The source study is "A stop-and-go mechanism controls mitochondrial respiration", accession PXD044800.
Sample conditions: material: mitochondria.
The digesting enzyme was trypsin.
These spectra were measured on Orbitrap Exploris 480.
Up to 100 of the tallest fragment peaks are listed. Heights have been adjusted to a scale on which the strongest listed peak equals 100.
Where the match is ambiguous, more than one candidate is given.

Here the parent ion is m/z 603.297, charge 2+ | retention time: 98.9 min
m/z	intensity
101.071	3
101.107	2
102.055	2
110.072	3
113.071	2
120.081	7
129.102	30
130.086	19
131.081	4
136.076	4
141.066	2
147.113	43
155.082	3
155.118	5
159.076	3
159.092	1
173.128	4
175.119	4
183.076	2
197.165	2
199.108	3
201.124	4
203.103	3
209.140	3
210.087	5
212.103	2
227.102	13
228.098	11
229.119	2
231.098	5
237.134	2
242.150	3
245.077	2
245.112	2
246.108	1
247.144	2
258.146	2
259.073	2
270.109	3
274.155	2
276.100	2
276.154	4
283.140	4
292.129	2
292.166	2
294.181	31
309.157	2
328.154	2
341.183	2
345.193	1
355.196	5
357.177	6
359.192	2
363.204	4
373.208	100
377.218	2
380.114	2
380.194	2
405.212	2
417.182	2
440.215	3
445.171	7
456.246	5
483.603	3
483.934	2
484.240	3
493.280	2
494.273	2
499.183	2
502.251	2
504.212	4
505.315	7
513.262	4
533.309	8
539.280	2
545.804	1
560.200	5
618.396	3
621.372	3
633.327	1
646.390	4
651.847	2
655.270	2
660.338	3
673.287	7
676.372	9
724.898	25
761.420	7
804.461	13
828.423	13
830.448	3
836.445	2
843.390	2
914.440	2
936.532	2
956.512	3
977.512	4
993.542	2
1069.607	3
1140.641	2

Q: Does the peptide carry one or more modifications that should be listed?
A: Reportable modification: yes; trioxidation on C8.

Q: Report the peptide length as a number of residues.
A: A total of 10 residues.

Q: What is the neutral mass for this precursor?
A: A neutral mass of 1204.579 Da follows from (m/z − 1.00728) × 2.

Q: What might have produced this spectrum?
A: KYAGILDC(triox)FK, 0.90

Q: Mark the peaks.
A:
  101.107 a1
  120.081 imm. F
  129.102 y1-H2O
  130.086 y1-NH3
  136.076 imm. Y
  147.113 y1
  242.150 AGI internal
  274.155 b2-H2O
  292.129 YAG internal
  292.166 b2
  294.181 y2
  345.193 b3-H2O
  363.204 b3
  380.114 LDC(triox) internal
  405.212 YAGI internal
  445.171 y3
  505.315 a5
  533.309 b5
  560.200 y4
  618.396 a6
  646.390 b6
  655.270 y5-H2O
  673.287 y5
  761.420 b7
  843.390 y7
  914.440 y8

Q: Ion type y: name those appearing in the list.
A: y1, y2, y3, y4, y5, y7 and y8.

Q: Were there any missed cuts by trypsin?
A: Missed cleavages: 1; C-terminal to K1.

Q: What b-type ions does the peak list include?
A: b2, b3, b5, b6 and b7.

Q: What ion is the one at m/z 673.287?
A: At m/z 673.287 the ion is y5, which denotes the last 5 residues (LDCFK), charge 1+.